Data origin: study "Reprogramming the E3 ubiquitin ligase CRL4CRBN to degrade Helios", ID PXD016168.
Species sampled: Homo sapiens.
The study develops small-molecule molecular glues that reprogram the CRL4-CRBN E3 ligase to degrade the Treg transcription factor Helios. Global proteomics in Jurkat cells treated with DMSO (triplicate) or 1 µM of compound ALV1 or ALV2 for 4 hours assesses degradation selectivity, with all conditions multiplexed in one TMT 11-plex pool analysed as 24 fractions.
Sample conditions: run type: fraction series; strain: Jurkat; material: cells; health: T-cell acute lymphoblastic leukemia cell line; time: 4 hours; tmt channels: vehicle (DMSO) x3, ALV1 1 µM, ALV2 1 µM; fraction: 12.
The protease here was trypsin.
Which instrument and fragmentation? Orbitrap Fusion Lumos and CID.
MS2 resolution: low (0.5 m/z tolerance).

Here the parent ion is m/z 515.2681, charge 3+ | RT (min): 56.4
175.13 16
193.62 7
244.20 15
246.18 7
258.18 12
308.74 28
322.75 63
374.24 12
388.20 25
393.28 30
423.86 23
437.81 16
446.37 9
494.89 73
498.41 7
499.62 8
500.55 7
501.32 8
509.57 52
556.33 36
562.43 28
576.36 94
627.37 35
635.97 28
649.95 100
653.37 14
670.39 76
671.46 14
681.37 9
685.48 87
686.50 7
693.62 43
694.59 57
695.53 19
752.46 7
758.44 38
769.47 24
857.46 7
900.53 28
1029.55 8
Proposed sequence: (tmt)-REEMVNYFAR
Conf.: 99%
Formula: C65[13C]4H107N18[15N]O19S
Bonds covered: 9 of 9
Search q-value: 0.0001
Stretches of unproven order: none
Peaks accounted for: 175.13: y1, 193.62: b1^2+, 246.18: y2, 258.18: b2^2+, 322.75: b3^2+, 388.20: b4^2+, 393.28: y3, 437.81: b5^2+, 494.89: b6^2+, 498.41: b2-NH3, 509.57: p-H2O^3+, 556.33: y4, 576.36: b7^2+, 627.37: b3-NH3, 649.95: b8^2+, 653.37: y5-NH3, 670.39: y5, 671.46: y5 M+1, 685.48: b9^2+, 752.46: y6-NH3, 758.44: b4-NH3, 769.47: y6, 857.46: b5-NH3, 900.53: y7, 1029.55: y8